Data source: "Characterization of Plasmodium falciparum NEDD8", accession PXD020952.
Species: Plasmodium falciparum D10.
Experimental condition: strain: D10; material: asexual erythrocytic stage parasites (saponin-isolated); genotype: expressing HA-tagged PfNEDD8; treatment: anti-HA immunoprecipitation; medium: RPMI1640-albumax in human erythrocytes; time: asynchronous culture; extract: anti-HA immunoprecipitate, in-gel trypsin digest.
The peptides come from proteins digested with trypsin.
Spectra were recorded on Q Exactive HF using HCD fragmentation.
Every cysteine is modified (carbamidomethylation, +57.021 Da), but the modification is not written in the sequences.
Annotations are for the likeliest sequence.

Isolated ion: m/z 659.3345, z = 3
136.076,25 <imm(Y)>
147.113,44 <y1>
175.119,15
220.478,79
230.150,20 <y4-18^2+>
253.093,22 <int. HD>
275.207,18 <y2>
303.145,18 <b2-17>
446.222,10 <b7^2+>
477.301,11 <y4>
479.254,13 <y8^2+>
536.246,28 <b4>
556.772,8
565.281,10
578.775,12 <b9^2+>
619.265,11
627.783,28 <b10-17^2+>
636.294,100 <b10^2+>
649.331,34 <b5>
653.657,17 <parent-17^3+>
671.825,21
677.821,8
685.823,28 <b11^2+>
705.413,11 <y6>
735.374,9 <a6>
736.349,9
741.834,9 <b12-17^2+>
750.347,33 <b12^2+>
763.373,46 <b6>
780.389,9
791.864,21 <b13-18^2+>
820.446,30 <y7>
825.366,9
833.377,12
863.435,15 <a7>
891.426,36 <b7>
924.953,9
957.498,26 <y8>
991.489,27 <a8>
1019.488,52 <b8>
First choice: YRSELNQQHDVETTKK
Confidence: very high
Mods: none | Precursor mass error: +2.9 ppm | Matched intensity: 79% | Bonds covered: 11 of 15 | Organism: Plasmodium falciparum | Measured neutral mass: 1974.982 Da | Order not fixed by the main ion series: Y1-E4